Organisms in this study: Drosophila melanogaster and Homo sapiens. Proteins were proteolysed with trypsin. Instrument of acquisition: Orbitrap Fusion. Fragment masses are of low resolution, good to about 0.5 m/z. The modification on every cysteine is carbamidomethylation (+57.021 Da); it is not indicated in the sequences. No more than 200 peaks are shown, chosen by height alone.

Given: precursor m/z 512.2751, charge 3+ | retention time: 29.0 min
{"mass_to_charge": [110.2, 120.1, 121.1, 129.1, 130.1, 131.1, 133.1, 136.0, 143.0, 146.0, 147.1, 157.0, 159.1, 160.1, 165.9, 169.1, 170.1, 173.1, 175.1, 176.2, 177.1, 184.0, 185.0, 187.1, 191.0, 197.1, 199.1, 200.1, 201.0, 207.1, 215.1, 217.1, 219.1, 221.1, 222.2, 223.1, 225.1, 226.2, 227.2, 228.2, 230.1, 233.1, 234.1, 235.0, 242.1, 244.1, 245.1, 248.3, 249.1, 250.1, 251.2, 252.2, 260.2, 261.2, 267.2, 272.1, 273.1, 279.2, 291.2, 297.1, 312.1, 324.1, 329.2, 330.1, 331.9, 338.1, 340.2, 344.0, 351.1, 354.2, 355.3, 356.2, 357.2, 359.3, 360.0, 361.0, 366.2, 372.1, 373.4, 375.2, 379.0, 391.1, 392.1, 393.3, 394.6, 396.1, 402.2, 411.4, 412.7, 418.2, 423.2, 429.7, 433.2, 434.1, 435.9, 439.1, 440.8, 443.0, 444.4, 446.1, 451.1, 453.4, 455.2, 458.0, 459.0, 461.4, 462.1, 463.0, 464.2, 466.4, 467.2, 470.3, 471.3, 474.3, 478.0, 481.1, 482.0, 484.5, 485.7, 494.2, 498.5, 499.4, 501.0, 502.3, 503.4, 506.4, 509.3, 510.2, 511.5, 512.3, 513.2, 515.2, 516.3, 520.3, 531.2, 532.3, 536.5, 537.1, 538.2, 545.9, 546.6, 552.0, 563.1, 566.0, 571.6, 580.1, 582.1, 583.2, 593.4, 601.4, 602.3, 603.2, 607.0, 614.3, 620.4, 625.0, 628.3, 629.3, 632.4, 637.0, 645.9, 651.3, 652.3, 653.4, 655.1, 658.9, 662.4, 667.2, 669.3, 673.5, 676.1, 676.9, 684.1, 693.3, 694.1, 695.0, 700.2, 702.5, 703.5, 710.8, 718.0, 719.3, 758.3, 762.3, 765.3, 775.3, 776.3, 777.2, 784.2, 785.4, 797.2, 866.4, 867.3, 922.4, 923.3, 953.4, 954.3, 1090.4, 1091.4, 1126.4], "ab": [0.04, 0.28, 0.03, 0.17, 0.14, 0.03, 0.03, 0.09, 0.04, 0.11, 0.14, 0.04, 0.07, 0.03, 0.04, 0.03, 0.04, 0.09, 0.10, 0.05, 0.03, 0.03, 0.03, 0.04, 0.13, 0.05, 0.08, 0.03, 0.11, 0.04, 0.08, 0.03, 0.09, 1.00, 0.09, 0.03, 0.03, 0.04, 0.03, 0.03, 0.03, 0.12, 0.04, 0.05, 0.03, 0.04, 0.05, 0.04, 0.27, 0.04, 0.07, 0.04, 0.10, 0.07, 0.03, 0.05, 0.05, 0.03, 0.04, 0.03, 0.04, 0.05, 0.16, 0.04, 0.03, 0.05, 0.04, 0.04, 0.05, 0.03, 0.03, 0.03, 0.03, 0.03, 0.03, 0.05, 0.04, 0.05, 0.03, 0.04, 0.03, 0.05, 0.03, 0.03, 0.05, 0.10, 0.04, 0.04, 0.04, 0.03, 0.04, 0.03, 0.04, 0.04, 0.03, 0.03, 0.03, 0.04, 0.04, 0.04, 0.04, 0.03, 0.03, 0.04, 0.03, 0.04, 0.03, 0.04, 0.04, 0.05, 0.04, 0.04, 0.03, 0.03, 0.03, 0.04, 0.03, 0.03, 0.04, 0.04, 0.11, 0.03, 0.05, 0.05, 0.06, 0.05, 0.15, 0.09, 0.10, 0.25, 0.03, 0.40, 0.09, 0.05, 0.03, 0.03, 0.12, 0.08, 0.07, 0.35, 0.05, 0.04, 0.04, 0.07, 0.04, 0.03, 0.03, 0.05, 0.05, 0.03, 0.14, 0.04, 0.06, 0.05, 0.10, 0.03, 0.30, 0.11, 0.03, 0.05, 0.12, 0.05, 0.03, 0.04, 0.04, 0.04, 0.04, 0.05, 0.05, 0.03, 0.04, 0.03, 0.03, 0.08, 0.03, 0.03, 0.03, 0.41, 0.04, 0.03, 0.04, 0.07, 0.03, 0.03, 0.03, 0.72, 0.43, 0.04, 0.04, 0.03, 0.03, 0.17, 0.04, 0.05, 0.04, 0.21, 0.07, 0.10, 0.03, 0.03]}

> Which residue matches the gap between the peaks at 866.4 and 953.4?
The residue mass of serine (S) is 87.0, which matches the gap of 87.0.

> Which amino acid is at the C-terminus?
Lysine (K).

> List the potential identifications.
MSLIHSFVTQMLK
Conf.: 99%

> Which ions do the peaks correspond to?
702.5 [y12++] | 545.9 [y9++] | 120.1 [imm(F)] | 953.4 [y8] | 866.4 [y7] | 129.1 [y1-H2O] | 509.3 [b9++] | 147.1 [y1] | 602.3 [y10++ or y5-H2O] | 191.0 [a2] | 201.0 [b2-H2O] | 620.4 [y5] | 1090.4 [y9] | 260.2 [y2] | 219.1 [b2] | 954.3 [y8 iso1] | 669.3 [b6] | 867.3 [y7 iso1] | 1091.4 [y9 iso1]